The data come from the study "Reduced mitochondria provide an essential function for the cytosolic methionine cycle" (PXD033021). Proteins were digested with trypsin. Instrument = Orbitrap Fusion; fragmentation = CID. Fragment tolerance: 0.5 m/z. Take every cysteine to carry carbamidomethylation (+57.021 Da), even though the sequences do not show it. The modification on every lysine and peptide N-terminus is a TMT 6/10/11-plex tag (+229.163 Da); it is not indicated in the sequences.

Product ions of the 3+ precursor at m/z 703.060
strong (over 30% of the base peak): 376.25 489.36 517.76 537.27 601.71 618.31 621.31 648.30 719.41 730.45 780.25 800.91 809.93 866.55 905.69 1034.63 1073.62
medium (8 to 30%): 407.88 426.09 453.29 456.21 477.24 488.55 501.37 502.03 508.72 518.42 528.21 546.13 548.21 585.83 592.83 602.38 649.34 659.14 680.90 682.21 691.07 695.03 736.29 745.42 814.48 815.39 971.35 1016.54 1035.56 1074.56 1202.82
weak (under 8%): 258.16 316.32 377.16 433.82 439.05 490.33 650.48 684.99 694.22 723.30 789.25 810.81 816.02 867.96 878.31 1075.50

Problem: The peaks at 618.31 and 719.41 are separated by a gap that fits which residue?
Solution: Gap 101.10: threonine (T), residue mass 101.05.

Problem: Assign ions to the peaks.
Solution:
- y(1), 376.25
- y(1) iso1, 377.16
- y(5)^2+, 433.82
- b(6)^2+, 453.29
- y(2), 489.36
- y(2) iso1, 490.33
- b(3), 501.37
- b(7)^2+, 502.03
- y(7)^2+, 517.76
- b(8)^2+, 537.27
- b(9)^2+, 585.83
- y(9)-H2O^2+, 592.83
- y(9)^2+, 601.71
- y(3), 618.31
- b(10)^2+, 621.31
- b(4), 648.30
- b(4) iso1, 649.34
- y(10)^2+, 682.21
- b(11)^2+, 695.03
- y(4), 719.41
- y(11)^2+, 730.45
- b(5) or b(12)^2+, 745.42
- b(13)-H2O^2+, 800.91
- b(13)^2+, 809.93
- y(5), 866.55
- y(7), 1034.63
- y(7) iso1, 1035.56
- b(8), 1073.62
- b(8) iso1, 1074.56
- y(9), 1202.82

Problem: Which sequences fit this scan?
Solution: SIAFPCPAPAFTEIK (near certain)